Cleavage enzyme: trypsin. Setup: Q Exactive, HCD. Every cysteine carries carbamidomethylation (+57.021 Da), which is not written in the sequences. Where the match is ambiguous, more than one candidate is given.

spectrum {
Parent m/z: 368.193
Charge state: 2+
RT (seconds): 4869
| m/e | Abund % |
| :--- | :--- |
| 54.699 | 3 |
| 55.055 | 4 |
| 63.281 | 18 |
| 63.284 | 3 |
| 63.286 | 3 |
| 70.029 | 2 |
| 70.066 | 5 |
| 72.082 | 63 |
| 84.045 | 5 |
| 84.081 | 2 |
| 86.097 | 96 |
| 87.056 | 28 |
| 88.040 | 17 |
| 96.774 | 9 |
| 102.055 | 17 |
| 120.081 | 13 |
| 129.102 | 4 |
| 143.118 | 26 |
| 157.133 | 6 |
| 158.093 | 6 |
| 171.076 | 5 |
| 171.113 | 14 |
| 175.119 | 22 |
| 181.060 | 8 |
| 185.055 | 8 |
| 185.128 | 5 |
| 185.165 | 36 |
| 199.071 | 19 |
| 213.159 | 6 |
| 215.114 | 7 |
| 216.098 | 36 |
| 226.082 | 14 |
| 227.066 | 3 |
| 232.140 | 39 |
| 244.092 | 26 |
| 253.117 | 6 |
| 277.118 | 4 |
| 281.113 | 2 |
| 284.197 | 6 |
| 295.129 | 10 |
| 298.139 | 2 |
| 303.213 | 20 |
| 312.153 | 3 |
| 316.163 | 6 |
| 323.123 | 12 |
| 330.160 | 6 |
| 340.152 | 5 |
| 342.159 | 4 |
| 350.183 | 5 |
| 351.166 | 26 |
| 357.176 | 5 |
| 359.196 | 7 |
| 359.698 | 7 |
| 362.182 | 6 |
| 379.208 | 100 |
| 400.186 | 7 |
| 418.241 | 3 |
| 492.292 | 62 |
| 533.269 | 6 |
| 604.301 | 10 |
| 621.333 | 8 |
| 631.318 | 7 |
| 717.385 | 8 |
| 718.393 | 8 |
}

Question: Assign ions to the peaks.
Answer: 175.119 is y_1 +R | 232.140 is y_2 +G | 379.208 is y_3 +F | 492.292 is y_4 +I | 244.092 is b_3 +GAD | 357.176 is b_4 +I | 158.093 is y_1-NH3 | 215.114 is y_2-NH3 | 362.182 is y_3-NH3 | 226.082 is b_3-H2O | 216.098 is a_3 | 86.097 is imm L/I | 88.040 is imm D | 120.081 is imm F

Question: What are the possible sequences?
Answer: GADIFGR
Estimated probability: 0.90
Further peaks fit a co-eluting peptide: VIAVLADDKR (3+, m/z 367.22): 213.159 is b_2 | 284.197 is b_3 | 303.213 is y_2 | 418.241 is y_3 | 533.269 is y_4 | 604.301 is y_5 | 717.385 is y_6